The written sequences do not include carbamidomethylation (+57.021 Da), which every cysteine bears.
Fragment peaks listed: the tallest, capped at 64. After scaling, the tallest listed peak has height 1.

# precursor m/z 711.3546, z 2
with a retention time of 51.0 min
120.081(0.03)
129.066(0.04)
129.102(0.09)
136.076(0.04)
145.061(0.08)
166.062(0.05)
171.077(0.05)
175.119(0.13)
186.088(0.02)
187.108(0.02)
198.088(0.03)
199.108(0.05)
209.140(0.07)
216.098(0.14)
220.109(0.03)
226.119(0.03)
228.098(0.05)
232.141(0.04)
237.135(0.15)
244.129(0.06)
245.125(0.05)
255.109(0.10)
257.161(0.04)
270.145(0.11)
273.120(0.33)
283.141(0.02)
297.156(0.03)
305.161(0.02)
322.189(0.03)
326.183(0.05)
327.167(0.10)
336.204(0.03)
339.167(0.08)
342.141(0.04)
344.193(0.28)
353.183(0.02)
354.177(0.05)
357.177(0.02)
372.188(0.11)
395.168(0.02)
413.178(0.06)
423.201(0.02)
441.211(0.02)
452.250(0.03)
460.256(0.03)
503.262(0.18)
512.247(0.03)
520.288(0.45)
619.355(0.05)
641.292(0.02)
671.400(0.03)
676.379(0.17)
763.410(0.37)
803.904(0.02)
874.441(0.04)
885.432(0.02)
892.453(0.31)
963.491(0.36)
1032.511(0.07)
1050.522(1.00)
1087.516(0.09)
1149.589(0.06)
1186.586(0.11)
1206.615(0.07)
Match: SGAGVSAESGVPTFR [99%]
Modified residues: none; Precursor error: -0.0 ppm; Matched intensity: 76%; Backbone bonds with an ion: 12 of 14; From protein: NAD-dependent protein deacylase sirtuin-5, mitochondrial (SIRT5, Q9NXA8); Species: Homo sapiens; Observed mass: 1420.695 Da
Peak assignments:
- imm(F), 120.081
- int(GA), 129.066
- b(2), 145.061
- y(1), 175.119
- int(GAG), 186.088
- int(VS), 187.108
- b(3)-H2O, 198.088
- int(PT), 199.108
- b(3), 216.098
- int(GVS-H2O), 226.119
- int(GVS), 244.129
- a(4), 245.125
- b(4)-H2O, 255.109
- b(4), 273.120
- y(2)-NH3, 305.161
- y(2), 322.189
- a(5), 344.193
- b(5)-H2O, 354.177
- b(5), 372.188
- b(6)-H2O, 441.211
- y(4)-NH3, 503.262
- b(7)-H2O, 512.247
- y(4), 520.288
- y(5), 619.355
- b(8)-H2O, 641.292
- y(6), 676.379
- y(7), 763.410
- y(8)-H2O, 874.441
- y(8), 892.453
- y(9), 963.491
- y(10)-H2O, 1032.511
- y(10), 1050.522
- y(11), 1149.589
- y(12), 1206.615

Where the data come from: The sample was obtained from Homo sapiens. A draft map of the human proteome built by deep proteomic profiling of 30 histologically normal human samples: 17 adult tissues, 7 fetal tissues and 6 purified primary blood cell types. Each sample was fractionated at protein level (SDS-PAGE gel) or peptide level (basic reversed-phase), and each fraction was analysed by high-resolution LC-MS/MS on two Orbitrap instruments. Sample details: clinical group: histologically normal; time: fetal; material: liver; extract: basic reversed-phase peptide fractionation; method: basic reversed-phase fractionation, LTQ Orbitrap Elite; fraction: 16. Ion dissociation was performed by HCD.